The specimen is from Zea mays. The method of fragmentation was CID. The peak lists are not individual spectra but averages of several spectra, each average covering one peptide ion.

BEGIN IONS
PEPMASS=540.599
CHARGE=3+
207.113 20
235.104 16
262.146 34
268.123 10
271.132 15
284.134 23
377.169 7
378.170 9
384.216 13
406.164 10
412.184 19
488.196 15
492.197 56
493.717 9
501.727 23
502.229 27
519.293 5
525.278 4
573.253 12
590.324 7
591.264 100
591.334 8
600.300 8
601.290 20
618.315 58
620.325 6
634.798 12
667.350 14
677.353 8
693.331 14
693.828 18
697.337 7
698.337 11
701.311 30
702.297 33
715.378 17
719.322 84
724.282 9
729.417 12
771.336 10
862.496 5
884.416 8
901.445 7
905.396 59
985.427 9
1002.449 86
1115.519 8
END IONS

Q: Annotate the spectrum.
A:
| m/z | ion |
|---|---|
| 591.264 | y5 |
| 1002.449 | y8 |
| 719.322 | y6 |
| 905.396 | y7 |
| 618.315 | b6 |
| 492.197 | y4 |
| 262.146 | y2 |
| 702.297 | y6-NH3 |
| 701.311 | y6-H2O |
| 502.229 | y8(2+) iso1 |
| 284.134 | int PW |
| 501.727 | y8(2+) |
| 207.113 | a2 |
| 601.290 | b6-NH3 |
| 693.828 | y12(2+) iso1 |
| 235.104 | b2 |
| 271.132 | int VGN |
| 693.331 | y12(2+) |
| 384.216 | int VGNL |
| 634.798 | y11-H2O(2+) |
| 573.253 | y5-H2O |
| 698.337 | b7-NH3 |
| 985.427 | y8-NH3 |
| 600.300 | b6-H2O |
| 884.416 | b8-NH3 |
| 1115.519 | y9 |
| 377.169 | y3 |
| 901.445 | b8 |
| 590.324 | a6 |
| 525.278 | int LPWQ |

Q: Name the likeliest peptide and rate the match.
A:
1) AYVGNLPWQVDDSR, firm, 99%

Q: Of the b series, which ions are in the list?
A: b2, b6 and b8.

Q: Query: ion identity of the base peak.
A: Ion y5 is the peak at m/z 591.264: the last 5 residues (VDDSR), charge 1+.

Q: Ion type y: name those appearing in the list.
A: y2, y3, y4, y5, y6, y7, y8, y9 and y12.